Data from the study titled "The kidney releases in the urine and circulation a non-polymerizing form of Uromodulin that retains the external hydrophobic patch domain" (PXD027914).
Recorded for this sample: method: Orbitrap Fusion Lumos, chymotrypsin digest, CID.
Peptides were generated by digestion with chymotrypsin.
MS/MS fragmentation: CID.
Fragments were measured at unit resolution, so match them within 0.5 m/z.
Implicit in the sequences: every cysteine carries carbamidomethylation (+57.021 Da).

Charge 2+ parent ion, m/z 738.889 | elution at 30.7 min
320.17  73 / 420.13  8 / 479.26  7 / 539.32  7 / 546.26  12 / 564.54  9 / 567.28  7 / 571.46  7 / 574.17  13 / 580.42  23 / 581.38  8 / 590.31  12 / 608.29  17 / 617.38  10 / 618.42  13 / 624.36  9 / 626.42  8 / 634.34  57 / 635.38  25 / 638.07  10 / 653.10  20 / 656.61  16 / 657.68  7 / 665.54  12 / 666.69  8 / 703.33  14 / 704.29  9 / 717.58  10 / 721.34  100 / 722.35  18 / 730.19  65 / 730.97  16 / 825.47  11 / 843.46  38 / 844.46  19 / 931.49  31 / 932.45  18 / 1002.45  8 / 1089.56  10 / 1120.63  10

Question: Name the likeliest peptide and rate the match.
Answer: TASKSAPSIPKENF
Chance of being right: 0.99

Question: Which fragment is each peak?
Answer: 546.26 (b6) | 617.38 (y5-NH3) | 634.34 (y5) | 635.38 (y5 M+1) | 653.10 (y12++) | 730.19 (precursor-H2O++) | 825.47 (b9-H2O) | 843.46 (b9) | 844.46 (b9 M+1) | 931.49 (y8) | 932.45 (y8 M+1) | 1002.45 (y9) | 1089.56 (y10)

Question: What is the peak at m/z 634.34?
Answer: The peak at m/z 634.34 is y5: the last 5 residues (PKENF), charge 1+.

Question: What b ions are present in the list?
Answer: b6 and b9.

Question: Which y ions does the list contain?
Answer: y5, y8, y9, y10 and y12.